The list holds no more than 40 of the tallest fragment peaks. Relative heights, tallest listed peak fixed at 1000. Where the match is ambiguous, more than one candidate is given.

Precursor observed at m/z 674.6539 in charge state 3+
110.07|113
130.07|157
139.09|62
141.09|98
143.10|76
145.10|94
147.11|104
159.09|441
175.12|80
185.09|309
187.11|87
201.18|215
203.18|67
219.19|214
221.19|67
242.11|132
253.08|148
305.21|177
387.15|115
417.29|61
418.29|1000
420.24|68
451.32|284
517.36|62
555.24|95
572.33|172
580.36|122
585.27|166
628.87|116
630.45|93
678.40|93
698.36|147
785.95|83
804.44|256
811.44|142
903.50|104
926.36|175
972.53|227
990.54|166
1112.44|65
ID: [iTRAQ8plex]-DC[Carbamidomethyl]GC[Carbamidomethyl]EWVILGHSER
Chance of being right: 0.99
Elemental formula: C78[13C]7H132N25[15N]O27S2; Calculated mass: 2020.9402 Da; Precursor error: -0.2 ppm; Intensity explained: 22%; Source protein: Triosephosphate isomerase (TIM, K0E682); Location: 86-99; Neutral mass: 2020.940 Da
Peak assignments: imm H at 110.07; imm W at 159.09; y1 at 175.12; b1 at 420.24; y5 at 585.27; y6 at 698.36; y7 at 811.44; b5 at 926.36; b6 at 1112.44

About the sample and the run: Material from Penaeus vannamei was analysed. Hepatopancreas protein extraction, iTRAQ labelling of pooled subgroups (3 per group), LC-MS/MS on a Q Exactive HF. Sample conditions: material: hepatopancreas; treatment: white spot syndrome virus infection; time: 12 h post infection. The enzyme used for digestion was trypsin. Instrument = Q Exactive HF.